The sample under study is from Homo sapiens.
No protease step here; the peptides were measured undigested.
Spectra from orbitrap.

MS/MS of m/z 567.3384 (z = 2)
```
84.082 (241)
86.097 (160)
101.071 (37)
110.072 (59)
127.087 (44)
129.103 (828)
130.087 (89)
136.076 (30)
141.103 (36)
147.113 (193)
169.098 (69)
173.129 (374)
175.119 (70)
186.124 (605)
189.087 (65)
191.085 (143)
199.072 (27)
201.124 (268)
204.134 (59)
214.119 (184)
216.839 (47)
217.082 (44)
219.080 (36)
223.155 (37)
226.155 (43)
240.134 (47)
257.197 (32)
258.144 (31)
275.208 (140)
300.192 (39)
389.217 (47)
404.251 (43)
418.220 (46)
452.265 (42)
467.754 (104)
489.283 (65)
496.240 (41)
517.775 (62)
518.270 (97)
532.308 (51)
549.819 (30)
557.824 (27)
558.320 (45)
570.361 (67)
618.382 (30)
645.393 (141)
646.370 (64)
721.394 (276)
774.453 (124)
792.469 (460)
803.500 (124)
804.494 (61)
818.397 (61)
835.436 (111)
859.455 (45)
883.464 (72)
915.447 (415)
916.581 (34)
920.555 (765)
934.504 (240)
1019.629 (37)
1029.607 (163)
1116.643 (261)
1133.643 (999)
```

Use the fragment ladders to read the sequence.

From precursor m/z 567.3384 and charge 2+, the neutral mass comes to 1132.662 Da.

y ions read from the C-terminal end; the starting point is water plus a proton (19.018):
y1 147.113: +128.095 = K
y2 275.208: +128.095 = K
y3 404.251: +129.043 = E
y4 532.308: +128.057 = Q
y5 645.393: +113.085 = L/I
y6 792.469: +147.076 = F
y7 920.555: +128.086 = K
y8 1019.629: +99.074 = V
MH+ minus the last y ion: 114.04 = N

b series, read from the N-terminus, beginning at a proton (1.007):
b2 214.119: +213.112 = a gap that could be G + R, or N + V
b4 489.283: +275.164 = a gap that could be F + K

The spectrum is assigned to NVKFIQEKK, calculated mass 1132.660 Da. The mass differences alone cannot distinguish L from I.

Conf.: 99%
Interpreted peaks:
129.103	y1-18
920.555	y7
186.124	a2
792.469	y6
84.082	K-17 immonium
147.113	y1
214.119	b2
86.097	L/I immonium
645.393	y5
275.208	y2
774.453	y6-18
130.087	y1-17
489.283	b4
532.308	y4
389.217	internal FIQ
404.251	y3
452.265	y7-17^2
1019.629	y8
101.071	Q immonium
257.197	y2-18
258.144	y4-17^2
Probable co-eluting peptide: TVVNPKYEGK, 2+, precursor 567.81. Ions: b2 201.124, y2 204.134, b3 300.192, y4 496.240, y6 721.394, y7 835.436, y8 934.504